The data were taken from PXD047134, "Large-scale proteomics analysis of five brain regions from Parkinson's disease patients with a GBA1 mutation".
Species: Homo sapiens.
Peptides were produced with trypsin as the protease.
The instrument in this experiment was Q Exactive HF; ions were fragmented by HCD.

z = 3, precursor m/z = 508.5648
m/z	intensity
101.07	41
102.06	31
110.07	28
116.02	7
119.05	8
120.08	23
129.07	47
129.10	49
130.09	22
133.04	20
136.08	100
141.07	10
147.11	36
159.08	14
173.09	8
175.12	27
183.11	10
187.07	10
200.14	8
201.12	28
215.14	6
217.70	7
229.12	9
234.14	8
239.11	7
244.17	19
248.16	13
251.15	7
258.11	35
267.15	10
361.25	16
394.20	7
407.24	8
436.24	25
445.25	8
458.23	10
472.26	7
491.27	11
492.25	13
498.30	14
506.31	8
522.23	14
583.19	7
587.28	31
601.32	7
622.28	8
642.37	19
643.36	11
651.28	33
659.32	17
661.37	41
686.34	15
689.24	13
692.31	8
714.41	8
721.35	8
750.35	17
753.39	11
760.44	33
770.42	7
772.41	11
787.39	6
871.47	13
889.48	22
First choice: YN[Deamidated]TDC[Carbamidomethyl]VQGLTHSK 55% / GTFHWSGNEQMTK as its M+1 isotope 10%
Different peptides fit this precursor.
Observed mass: 1522.673 Da
Identified fragments for the first candidate:
101.07	41	immonium Q
102.06	31	?
110.07	28	immonium H
116.02	7	?
119.05	8	?
120.08	23	?
129.07	47	?
129.10	49	y1-H2O
130.09	22	y1-NH3
133.04	20	immonium C(cam)
136.08	100	immonium Y
141.07	10	?
147.11	36	y1
159.08	14	?
173.09	8	?
175.12	27	?
183.11	10	?
187.07	10	?
200.14	8	?
201.12	28	?
215.14	6	?
217.70	7	?
229.12	9	?
234.14	8	y2
239.11	7	?
244.17	19	?
248.16	13	?
251.15	7	?
258.11	35	?
267.15	10	?
361.25	16	?
394.20	7	?
407.24	8	?
436.24	25	?
445.25	8	?
458.23	10	?
472.26	7	?
491.27	11	?
492.25	13	?
498.30	14	?
506.31	8	?
522.23	14	?
583.19	7	?
587.28	31	?
601.32	7	?
622.28	8	?
642.37	19	y6
643.36	11	?
651.28	33	?
659.32	17	?
661.37	41	?
686.34	15	?
689.24	13	?
692.31	8	?
714.41	8	?
721.35	8	?
750.35	17	?
753.39	11	y7-NH3
760.44	33	?
770.42	7	y7
772.41	11	?
787.39	6	?
871.47	13	?
889.48	22	?